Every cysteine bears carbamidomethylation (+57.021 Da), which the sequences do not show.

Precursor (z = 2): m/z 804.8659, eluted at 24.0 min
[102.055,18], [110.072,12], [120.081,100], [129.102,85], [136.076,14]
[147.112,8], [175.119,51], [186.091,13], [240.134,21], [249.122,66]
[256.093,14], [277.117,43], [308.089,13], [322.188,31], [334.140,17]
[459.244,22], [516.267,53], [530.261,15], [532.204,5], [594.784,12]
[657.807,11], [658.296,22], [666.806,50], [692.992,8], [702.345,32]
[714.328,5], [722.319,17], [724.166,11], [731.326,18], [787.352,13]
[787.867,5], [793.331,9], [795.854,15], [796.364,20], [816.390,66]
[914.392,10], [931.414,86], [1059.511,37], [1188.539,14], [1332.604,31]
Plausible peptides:
1. FQ[Deamidated]GSQ[Deamidated]KDNWGHFR (confident)
Modifications: deamidation on Q2 and deamidation on Q5
Intensity explained: 77%
Source protein: Tyrosyl-DNA phosphodiesterase 1 (TDP1, Q9NUW8)
Position in protein: 362-374
Observed mass: 1607.717 Da
Order taken from the database: none
Interpreted peaks:
[102.055,18] "?", [110.072,12] "H immonium", [120.081,100] "F immonium", [129.102,85] "?", [136.076,14] "?"
[147.112,8] "?", [175.119,51] "y_1", [186.091,13] "?", [240.134,21] "?", [249.122,66] "a_2"
[256.093,14] "?", [277.117,43] "b_2", [308.089,13] "?", [322.188,31] "y_2", [334.140,17] "b_3"
[459.244,22] "y_3", [516.267,53] "y_4", [530.261,15] "y_8^2+", [532.204,5] "b_5-H2O", [594.784,12] "y_9^2+"
[657.807,11] "y_11-H2O^2+", [658.296,22] "y_11-NH3^2+", [666.806,50] "y_11^2+", [692.992,8] "?", [702.345,32] "y_5"
[714.328,5] "?", [722.319,17] "y_12-H2O^2+", [724.166,11] "?", [731.326,18] "y_12^2+", [787.352,13] "?"
[787.867,5] "?", [793.331,9] "b_7", [795.854,15] "prec-H2O^2+", [796.364,20] "?", [816.390,66] "y_6"
[914.392,10] "y_7-NH3", [931.414,86] "y_7", [1059.511,37] "y_8", [1188.539,14] "y_9", [1332.604,31] "y_11"

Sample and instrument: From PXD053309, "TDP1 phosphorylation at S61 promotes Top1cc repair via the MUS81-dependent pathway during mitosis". Source species: Homo sapiens. The study asks how CDK1-dependent phosphorylation of TDP1 at S61 controls repair of trapped topoisomerase 1–DNA complexes during mitosis. Mass spectrometry of anti-FLAG immunoprecipitated FLAG-TDP1 from MCF-7 breast cancer cells was used to identify TDP1 phosphorylation sites, comparing camptothecin-treated and untreated cells. Anti-FLAG immunoprecipitation of FLAG-TDP1 from MCF-7 cells; gel band reduced (TCEP), alkylated (iodoacetamide), in-gel trypsin digestion, C18 cleanup; label-free LC-MS/MS on a Q Exactive. Protease for the digest: trypsin. How were the spectra acquired? On Q Exactive, using HCD.